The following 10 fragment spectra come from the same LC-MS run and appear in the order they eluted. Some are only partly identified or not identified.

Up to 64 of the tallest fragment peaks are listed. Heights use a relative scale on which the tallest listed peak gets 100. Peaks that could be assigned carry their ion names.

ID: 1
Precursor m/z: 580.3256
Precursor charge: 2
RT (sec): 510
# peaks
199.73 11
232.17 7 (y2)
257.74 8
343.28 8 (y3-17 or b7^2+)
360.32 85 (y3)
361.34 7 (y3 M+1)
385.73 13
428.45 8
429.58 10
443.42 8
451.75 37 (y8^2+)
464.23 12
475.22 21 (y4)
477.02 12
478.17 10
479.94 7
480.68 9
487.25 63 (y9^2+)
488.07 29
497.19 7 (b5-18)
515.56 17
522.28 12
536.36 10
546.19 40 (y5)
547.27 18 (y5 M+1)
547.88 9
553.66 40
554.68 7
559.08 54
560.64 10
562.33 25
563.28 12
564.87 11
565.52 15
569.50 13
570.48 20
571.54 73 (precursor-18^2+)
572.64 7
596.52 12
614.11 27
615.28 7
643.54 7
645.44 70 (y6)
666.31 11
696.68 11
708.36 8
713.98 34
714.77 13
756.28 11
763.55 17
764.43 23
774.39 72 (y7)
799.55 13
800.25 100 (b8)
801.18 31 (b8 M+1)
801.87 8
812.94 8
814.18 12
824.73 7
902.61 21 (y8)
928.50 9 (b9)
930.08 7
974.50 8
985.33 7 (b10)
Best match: SVAKEVADKGR (0.99)
Modifications: none | Mass error: +0.8 ppm | Bonds covered: 9 of 10

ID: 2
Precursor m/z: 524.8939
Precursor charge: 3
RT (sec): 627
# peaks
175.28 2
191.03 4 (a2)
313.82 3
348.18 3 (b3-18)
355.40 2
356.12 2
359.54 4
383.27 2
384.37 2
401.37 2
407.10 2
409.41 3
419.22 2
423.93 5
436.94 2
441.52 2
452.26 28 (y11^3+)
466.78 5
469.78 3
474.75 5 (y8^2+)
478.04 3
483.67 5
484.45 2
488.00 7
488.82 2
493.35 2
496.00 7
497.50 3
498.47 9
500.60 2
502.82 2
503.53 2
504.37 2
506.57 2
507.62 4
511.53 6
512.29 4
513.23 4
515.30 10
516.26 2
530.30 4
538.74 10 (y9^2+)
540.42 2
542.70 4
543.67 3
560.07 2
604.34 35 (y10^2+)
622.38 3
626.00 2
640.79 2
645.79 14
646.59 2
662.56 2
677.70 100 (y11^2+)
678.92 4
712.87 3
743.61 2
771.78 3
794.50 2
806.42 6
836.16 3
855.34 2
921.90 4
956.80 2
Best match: SMM(ox)MQM(ox)GQKPSER (0.65); SMM(ox)M(ox)QMGQKPSER (0.30)
Same sequence; the site is what is uncertain.

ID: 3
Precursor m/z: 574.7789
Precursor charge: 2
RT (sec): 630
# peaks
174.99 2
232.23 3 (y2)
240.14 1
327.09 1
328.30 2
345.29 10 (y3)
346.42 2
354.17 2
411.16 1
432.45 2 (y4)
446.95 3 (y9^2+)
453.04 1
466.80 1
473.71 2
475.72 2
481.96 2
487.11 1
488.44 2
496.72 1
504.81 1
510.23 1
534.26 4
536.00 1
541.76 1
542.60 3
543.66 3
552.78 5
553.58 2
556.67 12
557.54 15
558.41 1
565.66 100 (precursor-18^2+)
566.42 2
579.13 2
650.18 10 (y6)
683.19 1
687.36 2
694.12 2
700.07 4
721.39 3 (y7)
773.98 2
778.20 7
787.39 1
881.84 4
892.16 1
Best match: QQNGAAM(ox)SLGR (0.99)
Modifications: oxidation on M7 | Mass error: +2.5 ppm | Bonds covered: 6 of 10

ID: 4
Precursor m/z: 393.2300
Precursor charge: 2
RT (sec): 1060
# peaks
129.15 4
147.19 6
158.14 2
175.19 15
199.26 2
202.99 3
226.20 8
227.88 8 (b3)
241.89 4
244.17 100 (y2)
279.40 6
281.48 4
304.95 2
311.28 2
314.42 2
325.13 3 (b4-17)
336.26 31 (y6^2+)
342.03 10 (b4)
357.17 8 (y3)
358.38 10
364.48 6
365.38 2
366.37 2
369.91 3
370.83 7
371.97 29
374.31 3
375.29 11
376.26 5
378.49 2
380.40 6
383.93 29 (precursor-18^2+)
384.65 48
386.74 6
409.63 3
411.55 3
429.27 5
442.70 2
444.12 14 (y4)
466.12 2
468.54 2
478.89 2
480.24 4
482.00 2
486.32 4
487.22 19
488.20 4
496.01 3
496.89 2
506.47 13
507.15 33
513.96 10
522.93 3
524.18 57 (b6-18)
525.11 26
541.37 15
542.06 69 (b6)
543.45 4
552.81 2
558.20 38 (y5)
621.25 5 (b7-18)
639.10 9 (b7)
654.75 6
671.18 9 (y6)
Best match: GGLNSIPK (0.50); GGLNSLPK (0.50)
These differ only by I and L, which have the same mass.

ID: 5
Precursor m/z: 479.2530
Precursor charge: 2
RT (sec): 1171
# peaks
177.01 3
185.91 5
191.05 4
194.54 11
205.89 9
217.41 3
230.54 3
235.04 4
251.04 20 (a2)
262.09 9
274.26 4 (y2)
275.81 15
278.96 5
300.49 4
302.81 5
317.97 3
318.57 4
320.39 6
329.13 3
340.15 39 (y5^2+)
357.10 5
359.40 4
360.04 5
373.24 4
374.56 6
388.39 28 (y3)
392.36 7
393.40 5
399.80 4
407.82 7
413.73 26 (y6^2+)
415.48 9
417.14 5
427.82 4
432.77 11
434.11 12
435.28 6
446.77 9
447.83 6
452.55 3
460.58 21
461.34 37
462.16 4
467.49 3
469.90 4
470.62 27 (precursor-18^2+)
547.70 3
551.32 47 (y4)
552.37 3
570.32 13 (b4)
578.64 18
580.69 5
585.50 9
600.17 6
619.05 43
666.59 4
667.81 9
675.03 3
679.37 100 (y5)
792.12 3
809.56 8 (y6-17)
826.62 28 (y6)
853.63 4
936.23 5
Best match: MFKYNVR (0.99)
Modifications: none | Mass error: +1.3 ppm | Bonds covered: 5 of 6

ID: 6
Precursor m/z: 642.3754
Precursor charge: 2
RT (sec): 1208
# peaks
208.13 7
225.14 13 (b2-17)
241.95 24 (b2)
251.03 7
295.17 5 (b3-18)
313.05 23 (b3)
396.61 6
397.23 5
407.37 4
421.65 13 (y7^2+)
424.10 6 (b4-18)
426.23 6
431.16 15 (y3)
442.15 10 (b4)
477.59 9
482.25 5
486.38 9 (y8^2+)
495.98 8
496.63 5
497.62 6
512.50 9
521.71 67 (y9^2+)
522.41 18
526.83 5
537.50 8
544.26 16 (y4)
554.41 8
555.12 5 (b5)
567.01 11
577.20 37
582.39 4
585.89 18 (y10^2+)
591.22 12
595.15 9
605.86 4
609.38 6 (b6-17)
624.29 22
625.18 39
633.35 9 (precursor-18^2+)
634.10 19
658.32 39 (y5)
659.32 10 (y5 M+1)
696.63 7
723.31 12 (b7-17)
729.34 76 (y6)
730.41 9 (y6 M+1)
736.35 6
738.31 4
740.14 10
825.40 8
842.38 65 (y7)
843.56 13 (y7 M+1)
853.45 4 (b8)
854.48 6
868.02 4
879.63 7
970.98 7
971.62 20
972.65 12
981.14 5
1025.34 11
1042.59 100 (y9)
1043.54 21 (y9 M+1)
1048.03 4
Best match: LQAELANIQKR (0.99)
Modifications: none | Mass error: +0.4 ppm | Bonds covered: 8 of 10

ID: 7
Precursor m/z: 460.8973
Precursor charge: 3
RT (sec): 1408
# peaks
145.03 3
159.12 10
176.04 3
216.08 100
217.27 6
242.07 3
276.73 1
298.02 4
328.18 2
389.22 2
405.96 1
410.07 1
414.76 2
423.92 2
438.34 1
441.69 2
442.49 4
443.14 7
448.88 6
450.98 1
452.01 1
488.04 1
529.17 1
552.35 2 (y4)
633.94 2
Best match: EINADTNAYTLR (0.90)
Modifications: none | Mass error: +1.4 ppm | Bonds covered: 1 of 11

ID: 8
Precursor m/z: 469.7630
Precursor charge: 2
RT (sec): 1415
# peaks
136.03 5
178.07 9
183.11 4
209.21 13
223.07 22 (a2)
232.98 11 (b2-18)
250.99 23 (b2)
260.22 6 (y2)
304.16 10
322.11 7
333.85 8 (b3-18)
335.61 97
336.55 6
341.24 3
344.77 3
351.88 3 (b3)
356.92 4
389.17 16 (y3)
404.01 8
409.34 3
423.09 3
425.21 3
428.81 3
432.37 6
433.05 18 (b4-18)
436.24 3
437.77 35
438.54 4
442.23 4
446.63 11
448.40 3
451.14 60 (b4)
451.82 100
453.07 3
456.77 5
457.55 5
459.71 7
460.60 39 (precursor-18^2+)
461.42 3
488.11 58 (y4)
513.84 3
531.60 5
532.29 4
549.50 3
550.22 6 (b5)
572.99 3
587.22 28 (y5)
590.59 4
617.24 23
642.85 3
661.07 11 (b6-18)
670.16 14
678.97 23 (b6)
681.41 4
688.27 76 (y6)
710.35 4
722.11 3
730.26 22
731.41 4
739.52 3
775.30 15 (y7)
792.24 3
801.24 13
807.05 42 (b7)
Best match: YSTVVEKI (0.99)
Modifications: none | Mass error: -0.6 ppm | Bonds covered: 7 of 7

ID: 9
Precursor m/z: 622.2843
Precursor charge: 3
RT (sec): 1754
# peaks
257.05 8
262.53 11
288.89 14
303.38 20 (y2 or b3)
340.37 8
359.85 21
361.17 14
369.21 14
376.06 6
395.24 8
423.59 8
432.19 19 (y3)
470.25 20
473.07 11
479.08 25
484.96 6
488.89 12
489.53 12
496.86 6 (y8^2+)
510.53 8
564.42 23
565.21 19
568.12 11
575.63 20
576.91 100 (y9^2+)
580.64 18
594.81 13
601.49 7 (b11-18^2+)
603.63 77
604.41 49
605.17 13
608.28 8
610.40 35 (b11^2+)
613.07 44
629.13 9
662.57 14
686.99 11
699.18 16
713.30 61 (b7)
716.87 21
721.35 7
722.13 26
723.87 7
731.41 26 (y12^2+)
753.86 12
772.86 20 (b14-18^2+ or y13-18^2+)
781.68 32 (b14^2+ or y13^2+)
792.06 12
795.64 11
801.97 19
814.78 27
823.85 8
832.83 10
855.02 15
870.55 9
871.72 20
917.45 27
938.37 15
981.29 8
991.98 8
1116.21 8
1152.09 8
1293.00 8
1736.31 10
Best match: NGMTPIVC(cam)C(cam)GETLEQR (0.90)
Modifications: carbamidomethylation on C8 and carbamidomethylation on C9 | Mass error: +1.8 ppm | Bonds covered: 5 of 15

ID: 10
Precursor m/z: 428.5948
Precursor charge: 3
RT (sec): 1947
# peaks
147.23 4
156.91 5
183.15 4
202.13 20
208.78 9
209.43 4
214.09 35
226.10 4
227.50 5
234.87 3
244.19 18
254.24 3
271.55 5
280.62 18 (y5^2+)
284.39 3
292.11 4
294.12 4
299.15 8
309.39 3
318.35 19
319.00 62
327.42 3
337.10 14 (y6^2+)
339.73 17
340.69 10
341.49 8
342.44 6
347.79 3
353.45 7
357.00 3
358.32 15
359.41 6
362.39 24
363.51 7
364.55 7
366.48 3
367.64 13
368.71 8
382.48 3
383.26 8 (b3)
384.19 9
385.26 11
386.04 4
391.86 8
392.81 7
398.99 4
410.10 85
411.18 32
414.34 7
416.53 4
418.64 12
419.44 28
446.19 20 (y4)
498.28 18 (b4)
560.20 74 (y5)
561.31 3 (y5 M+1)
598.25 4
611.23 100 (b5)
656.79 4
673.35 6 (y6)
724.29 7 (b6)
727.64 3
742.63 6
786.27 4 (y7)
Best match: RLIDIINPTTK (0.98)
Modifications: none | Mass error: +1.3 ppm | Bonds covered: 5 of 10

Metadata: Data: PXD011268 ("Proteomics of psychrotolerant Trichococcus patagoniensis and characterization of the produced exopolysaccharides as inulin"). The sample was taken from Trichococcus patagoniensis. The sample: strain: DSM 18806T; material: cells; treatment: growth at 30 °C; extract: French press lysate, in-gel tryptic digest; fraction: gel slice d. Digest: trypsin. How were the spectra acquired? On LTQ Orbitrap, using CID. The fragment scans are low resolution (about ±0.5 m/z).